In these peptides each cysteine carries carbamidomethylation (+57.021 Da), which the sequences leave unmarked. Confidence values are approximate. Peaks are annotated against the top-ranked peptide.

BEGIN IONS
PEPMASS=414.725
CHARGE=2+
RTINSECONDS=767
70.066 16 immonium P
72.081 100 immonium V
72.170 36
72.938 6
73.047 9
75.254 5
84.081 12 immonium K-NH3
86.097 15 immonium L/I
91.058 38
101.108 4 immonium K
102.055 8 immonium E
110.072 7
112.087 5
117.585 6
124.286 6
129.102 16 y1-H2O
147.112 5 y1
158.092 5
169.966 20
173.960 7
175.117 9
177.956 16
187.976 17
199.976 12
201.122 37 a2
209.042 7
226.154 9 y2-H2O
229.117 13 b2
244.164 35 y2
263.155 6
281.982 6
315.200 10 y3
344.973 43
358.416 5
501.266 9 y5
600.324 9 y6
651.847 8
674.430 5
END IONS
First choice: DLVEGAPK - 0.40; else VEVGEAPK - 0.30; else something else - 0.30

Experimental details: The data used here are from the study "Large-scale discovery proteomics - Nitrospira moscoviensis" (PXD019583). The specimen is from Nitrospira moscoviensis. Sample details: run type: fraction series; strain: M-1; genome: NZ_CP011801.1; material: cells; medium: NOB mineral salts medium with nitrite; setting: membrane bioreactor, steady state; extract: soluble protein fraction, high pH reversed-phase fractionated; fraction: high pH fraction 8. The protease here was trypsin. Instrument = Q Exactive.